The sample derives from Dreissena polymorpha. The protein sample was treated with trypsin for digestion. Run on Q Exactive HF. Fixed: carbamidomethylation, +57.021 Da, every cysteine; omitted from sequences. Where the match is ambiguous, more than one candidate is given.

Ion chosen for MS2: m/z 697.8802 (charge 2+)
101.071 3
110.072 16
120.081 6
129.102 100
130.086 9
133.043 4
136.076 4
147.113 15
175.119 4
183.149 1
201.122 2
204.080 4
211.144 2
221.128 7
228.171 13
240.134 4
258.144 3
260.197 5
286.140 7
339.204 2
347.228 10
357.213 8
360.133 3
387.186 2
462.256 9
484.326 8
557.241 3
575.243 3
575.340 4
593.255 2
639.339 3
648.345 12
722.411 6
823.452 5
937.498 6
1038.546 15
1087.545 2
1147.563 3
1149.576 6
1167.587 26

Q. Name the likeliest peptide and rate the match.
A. VKETNTFIDSLK
Chance of being right: 99%

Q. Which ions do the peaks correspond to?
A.
mz,ion
120.08,immonium F
129.10,y_1-H2O
130.09,y_1-NH3
147.11,y_1
201.12,int SL
211.14,b_2-NH3
228.17,b_2
240.13,int KE-H2O
258.14,int KE
260.20,y_2
339.20,b_3-H2O
347.23,y_3
357.21,b_3
462.26,y_4
575.34,y_5
639.34,y_11-H2O^2
648.35,y_11^2
722.41,y_6
823.45,y_7
937.50,y_8
1038.55,y_9
1149.58,y_10-H2O
1167.59,y_10

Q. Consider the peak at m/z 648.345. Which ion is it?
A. The ion at m/z 648.345 is y_11^2, corresponding to the last 11 residues (KETNTFIDSLK), charge 2+.

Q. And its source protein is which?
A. Apple domain-containing protein (DPMN_079678, A0A9D3YTL4), residues 60 to 71.

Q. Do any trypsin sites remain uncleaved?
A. Missed cleavage count: 1; located after K2.